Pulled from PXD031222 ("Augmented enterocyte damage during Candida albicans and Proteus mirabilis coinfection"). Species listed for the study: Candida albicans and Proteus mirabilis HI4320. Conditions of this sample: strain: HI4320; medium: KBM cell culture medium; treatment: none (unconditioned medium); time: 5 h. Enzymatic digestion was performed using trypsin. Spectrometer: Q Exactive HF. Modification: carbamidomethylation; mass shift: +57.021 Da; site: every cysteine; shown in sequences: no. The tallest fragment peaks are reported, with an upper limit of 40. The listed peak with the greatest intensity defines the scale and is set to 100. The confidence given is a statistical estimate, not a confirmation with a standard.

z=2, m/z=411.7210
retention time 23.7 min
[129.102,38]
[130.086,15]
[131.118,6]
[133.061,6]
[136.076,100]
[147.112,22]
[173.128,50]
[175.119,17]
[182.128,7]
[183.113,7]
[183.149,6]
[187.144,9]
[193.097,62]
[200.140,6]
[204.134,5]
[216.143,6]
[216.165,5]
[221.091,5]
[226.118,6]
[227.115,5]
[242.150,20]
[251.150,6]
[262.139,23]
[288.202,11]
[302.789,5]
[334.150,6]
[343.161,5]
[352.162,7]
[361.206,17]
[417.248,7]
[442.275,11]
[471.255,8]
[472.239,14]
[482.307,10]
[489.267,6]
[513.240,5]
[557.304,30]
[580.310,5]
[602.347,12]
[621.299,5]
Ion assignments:
136.076	immonium Y
193.097	a2
129.102	y1-H2O
262.139	y2
147.112	y1
242.150	int IQ
361.206	y3
130.086	y1-NH3
472.239	y4-NH3
602.347	y5
471.255	y4-H2O
489.267	y4
221.091	b2
343.161	int QVD
Candidate: GYIQVDK, confident
Elemental formula: C37H59N9O12 | Calculated monoisotopic mass: 821.4283 Da | Intensity explained: 58% | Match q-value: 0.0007 | Precursor neutral mass: 821.427 Da | Stretches of unproven order: G1-Y2